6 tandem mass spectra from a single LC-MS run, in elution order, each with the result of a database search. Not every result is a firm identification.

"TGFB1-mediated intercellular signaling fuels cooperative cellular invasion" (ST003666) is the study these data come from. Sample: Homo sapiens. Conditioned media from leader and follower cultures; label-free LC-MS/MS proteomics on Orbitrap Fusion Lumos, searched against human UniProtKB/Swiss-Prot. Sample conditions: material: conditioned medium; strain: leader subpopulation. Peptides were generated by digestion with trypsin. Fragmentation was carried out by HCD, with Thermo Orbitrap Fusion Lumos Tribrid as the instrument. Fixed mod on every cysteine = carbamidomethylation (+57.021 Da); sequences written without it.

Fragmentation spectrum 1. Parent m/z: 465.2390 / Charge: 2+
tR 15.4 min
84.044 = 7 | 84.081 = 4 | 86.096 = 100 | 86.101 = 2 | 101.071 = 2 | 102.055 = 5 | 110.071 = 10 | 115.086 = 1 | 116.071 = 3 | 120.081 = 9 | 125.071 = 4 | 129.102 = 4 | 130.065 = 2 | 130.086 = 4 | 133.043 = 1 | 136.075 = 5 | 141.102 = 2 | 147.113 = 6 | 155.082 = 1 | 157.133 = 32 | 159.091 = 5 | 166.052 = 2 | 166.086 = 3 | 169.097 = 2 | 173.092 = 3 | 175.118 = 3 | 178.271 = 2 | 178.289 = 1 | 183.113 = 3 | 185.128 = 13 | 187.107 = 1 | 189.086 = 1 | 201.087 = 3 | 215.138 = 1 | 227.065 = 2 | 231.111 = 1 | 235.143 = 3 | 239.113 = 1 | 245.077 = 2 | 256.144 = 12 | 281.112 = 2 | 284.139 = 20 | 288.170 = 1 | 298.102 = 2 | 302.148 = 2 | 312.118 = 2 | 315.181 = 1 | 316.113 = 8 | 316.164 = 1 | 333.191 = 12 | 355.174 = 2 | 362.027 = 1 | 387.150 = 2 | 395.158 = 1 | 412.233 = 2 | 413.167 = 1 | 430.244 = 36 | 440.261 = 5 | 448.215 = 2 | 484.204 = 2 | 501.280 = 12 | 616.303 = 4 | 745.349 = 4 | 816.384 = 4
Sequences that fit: {"LAEDAPWK": "secure, 99%"}
Molecular formula: C43H64N10O13 | Neutral mass: 928.463 Da
Assigned peaks: 147.113 -> y1, 333.191 -> y2, 430.244 -> y3, 501.280 -> y4, 616.303 -> y5, 745.349 -> y6, 816.384 -> y7, 185.128 -> b2, 129.102 -> y1-H2O, 130.086 -> y1-NH3, 315.181 -> y2-H2O, 316.164 -> y2-NH3, 412.233 -> y3-H2O, 157.133 -> a2, 141.102 -> int. AP-CO, 169.097 -> int. AP, 173.092 -> int. AE-CO, 201.087 -> int. AE, 227.065 -> int. ED-H2O, 245.077 -> int. ED, 256.144 -> int. PW-CO, 284.139 -> int. PW, 298.102 -> int. AED-H2O, 316.113 -> int. AED, 355.174 -> int. APW, 387.150 -> int. AEDA, 413.167 -> int. EDAP, 84.044 -> Imm-E-H2O, 84.081 -> Imm-K-NH3, 86.096 -> Imm-L/I, 102.055 -> Imm-E, 159.091 -> Imm-W

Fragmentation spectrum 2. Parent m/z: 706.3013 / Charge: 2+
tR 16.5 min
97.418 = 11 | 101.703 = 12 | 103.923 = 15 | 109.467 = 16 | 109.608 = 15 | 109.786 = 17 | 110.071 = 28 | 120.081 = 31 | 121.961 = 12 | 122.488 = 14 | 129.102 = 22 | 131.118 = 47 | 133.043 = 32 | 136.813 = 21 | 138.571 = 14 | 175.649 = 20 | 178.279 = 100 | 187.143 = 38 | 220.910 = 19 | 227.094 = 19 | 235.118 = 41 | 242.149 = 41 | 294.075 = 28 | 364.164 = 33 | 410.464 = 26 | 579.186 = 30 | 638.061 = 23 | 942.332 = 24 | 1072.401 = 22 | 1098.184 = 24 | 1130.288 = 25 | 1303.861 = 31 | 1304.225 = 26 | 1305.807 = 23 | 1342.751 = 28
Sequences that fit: {"LQEVPHEGPMCD": "uncertain, 55%"}
Neutral mass: 1410.588 Da
Assigned peaks: 294.075 -> y2, 579.186 -> y5, 942.332 -> y8, 242.149 -> b2, 110.071 -> Imm-H, 133.043 -> Imm-C(cam)

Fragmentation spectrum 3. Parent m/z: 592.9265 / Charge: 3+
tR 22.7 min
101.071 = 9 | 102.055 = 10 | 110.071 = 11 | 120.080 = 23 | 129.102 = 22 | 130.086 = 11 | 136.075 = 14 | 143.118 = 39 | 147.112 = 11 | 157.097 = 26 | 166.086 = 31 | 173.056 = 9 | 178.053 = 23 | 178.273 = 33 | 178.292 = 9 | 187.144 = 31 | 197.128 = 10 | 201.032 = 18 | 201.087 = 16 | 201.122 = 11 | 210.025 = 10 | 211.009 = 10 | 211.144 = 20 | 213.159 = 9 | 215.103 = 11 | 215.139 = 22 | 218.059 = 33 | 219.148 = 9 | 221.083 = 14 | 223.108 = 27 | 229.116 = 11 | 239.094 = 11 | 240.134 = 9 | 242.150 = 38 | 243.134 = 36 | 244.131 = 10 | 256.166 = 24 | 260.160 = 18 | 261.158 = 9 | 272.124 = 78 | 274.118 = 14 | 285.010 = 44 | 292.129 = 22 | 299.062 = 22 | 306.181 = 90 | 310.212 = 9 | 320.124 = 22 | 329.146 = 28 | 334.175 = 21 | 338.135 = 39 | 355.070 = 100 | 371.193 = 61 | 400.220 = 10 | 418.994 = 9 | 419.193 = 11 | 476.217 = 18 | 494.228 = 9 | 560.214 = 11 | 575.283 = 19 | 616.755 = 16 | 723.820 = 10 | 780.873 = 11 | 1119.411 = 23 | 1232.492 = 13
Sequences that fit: {"GCITIIGGGDTATCCAK with a sodium ion in place of a proton (+21.982 Da) (unlocalised)": "uncertain, 40%"}
Neutral mass: 1775.758 Da
Assigned peaks: 147.112 -> y1, 1119.411 -> y11, 560.214 -> y11++, 1232.492 -> y12, 616.755 -> y12++, 723.820 -> y14++, 218.059 -> b2, 129.102 -> y1-H2O, 130.086 -> y1-NH3, 201.122 -> y2-NH3

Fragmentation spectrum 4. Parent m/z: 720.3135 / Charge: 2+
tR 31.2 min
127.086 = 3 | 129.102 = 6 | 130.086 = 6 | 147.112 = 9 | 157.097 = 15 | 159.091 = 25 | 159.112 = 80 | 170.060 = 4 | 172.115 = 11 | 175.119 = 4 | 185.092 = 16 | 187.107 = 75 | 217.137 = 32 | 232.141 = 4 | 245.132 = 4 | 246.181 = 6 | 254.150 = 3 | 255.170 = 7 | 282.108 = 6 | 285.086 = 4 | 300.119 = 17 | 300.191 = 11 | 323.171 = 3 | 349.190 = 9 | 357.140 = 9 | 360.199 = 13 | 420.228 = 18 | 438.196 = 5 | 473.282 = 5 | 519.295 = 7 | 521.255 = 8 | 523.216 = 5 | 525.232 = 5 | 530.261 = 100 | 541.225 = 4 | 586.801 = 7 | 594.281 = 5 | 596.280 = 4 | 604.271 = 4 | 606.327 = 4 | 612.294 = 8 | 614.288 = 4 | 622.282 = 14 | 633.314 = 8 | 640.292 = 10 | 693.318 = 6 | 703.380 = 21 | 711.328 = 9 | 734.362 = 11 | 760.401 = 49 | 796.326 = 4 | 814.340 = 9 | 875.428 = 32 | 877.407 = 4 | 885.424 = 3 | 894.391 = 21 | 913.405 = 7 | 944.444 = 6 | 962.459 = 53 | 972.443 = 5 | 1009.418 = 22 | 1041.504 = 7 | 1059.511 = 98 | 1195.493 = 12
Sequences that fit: {"MIWDCTCIGAGR": "secure, 99%"}
Molecular formula: C59H94N18O18S3 | Neutral mass: 1438.612 Da
Assigned peaks: 175.119 -> y1, 232.141 -> y2, 360.199 -> y4, 473.282 -> y5, 633.314 -> y6, 734.362 -> y7, 894.391 -> y8, 1009.418 -> y9, 1195.493 -> y10, 245.132 -> b2, 217.137 -> a2, 159.091 -> Imm-W

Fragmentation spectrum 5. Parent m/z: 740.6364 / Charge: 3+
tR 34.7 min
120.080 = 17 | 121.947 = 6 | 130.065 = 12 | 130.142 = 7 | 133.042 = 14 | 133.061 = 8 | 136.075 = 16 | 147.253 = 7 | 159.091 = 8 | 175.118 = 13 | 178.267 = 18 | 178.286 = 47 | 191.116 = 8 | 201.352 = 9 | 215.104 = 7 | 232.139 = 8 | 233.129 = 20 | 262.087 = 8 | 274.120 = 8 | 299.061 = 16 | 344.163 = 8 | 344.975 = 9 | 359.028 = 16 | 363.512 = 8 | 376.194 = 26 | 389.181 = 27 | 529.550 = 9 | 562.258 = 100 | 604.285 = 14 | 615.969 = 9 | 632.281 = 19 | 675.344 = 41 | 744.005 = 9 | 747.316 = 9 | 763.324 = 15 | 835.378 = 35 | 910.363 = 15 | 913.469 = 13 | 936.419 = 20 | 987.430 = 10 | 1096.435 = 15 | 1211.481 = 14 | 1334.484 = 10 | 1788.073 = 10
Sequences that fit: {"PYQGWMM(+15.99)VDCTCLGEGSGR": "probable, 95%"}
Molecular formula: C91H138N26O31S4 | Neutral mass: 2218.887 Da
Assigned peaks: 175.118 -> y1, 232.139 -> y2, 376.194 -> y4, 562.258 -> y6, 675.344 -> y7, 835.378 -> y8, 936.419 -> y9, 1096.435 -> y10, 1211.481 -> y11, 389.181 -> b3, 632.281 -> b5, 763.324 -> b6, 910.363 -> b7, 233.129 -> a2, 604.285 -> a5, 215.104 -> int. VD, 262.087 -> int. CT, 274.120 -> int. CL, 133.042 -> Imm-C(cam), 136.075 -> Imm-Y, 159.091 -> Imm-W

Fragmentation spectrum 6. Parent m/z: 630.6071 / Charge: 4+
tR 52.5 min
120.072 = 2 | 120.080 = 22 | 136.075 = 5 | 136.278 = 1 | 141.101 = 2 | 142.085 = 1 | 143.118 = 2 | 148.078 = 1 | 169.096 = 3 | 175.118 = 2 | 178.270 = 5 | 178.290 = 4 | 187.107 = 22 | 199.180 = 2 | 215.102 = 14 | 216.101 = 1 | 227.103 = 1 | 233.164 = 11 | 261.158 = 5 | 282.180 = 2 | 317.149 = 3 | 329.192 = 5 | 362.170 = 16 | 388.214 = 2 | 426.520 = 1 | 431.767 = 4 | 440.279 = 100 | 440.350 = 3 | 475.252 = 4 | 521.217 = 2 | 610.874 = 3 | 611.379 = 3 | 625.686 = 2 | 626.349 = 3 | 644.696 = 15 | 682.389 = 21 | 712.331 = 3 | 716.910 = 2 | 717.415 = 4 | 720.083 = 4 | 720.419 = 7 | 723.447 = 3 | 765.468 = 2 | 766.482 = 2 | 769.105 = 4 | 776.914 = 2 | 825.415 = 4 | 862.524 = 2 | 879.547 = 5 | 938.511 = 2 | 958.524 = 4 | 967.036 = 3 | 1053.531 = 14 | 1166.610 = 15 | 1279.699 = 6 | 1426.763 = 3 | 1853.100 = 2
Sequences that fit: {"N(+0.98)VFIIGATNRPDIIDPAILRPGR": "probable, 90%"}
Molecular formula: C113H187N33O32 | Neutral mass: 2518.399 Da
Assigned peaks: 175.118 -> y1, 329.192 -> y3, 879.547 -> y8, 440.279 -> y8++, 610.874 -> y11++, 716.910 -> y13++, 625.686 -> y17+++, 644.696 -> y18+++, 682.389 -> y19+++, 720.083 -> y20+++, 769.105 -> y21+++, 215.102 -> b2, 362.170 -> b3, 475.252 -> b4, 765.468 -> y7-NH3, 862.524 -> y8-NH3, 431.767 -> y8-NH3++, 187.107 -> a2, 626.349 -> precursor-NH3++++, 141.101 -> int. PA-CO, 169.096 -> int. PA, 233.164 -> int. FI-CO, 261.158 -> int. FI, 282.180 -> int. PAI, 120.080 -> Imm-F, 611.379 -> y11++ isotope, 720.419 -> y20+++ isotope